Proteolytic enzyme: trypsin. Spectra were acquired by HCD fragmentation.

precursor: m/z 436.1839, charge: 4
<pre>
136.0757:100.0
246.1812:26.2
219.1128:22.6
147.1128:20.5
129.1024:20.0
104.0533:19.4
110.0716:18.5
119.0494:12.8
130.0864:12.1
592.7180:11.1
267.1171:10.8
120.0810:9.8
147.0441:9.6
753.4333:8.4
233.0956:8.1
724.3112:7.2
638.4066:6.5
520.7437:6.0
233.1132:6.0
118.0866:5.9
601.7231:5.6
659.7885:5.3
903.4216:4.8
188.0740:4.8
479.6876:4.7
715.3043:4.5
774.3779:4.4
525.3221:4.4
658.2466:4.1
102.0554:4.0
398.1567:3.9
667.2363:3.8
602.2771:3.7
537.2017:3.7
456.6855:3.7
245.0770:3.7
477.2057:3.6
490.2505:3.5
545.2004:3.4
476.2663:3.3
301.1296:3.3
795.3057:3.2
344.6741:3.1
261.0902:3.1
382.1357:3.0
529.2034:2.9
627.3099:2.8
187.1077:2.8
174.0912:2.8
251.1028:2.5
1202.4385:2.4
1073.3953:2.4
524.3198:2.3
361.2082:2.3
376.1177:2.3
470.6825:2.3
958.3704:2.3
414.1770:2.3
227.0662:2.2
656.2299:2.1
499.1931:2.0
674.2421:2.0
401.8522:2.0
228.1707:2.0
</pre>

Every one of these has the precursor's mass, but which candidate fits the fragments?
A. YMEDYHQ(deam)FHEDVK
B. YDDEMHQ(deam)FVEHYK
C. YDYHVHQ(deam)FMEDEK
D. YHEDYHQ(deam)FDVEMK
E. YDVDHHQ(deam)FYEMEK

Option A. Matching the b and y ions to the spectrum gives 12 for A, 1 for B, 1 for C, 3 for D and 1 for E.

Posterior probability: 0.99
Explained peaks: 102.06 [imm E]; 104.05 [imm M]; 110.07 [imm H]; 120.08 [imm F]; 129.10 [y1-H2O]; 130.09 [y1-NH3]; 136.08 [imm Y]; 147.11 [y1]; 227.07 [internal ED-H2O]; 228.17 [y2-H2O]; 233.10 [internal ME-CO]; 245.08 [internal ED]; 246.18 [y2]; 261.09 [internal ME]; 267.12 [a2]; 301.13 [internal YH]; 361.21 [y3]; 376.12 [internal MED]; 382.14 [internal HED]; 401.85 [y9^3+]; 414.18 [internal HQ(deam)F]; 490.25 [y4]; 520.74 [y8^2+]; 529.20 [internal FHED]; 545.20 [internal EDYH]; 602.28 [y9^2+]; 627.31 [y5]; 659.79 [y10^2+]; 715.30 [y11-H2O^2+]; 724.31 [y11^2+]; 774.38 [y6]; 903.42 [y7]